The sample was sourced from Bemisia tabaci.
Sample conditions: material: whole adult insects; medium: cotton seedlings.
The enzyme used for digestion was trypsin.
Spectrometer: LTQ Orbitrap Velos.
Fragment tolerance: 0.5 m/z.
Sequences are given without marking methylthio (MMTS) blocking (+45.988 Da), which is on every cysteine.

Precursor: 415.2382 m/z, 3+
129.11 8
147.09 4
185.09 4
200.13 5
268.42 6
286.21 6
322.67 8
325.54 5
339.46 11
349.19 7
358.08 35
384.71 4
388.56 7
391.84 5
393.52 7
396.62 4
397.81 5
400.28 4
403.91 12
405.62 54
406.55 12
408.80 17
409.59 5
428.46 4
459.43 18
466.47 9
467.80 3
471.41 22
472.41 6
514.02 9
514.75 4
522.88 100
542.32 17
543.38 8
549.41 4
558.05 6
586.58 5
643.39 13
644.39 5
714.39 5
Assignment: AKLDNNEALKK (99%)
Elemental formula: C53H94N16O18
Error: -0.3 ppm
Cleavages seen: 6 of 10
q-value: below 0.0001
From protein: Isocitrate dehydrogenase [NADP] (BEMITA_LOCUS9768, A0A9P0AI10)
Residues: 342-352
Precursor neutral mass: 1242.693 Da
Stretches of unproven order: A1-K2, N6-E7, A8-K10
Fragment annotation: 129.11 y1-H2O, 147.09 y1, 200.13 b2, 393.52 b7++, 408.80 y7++, 428.46 b4, 459.43 y4, 466.47 y8++, 514.02 y9-H2O++, 522.88 y9++, 542.32 b5, 543.38 b5 isotope, 549.41 b10++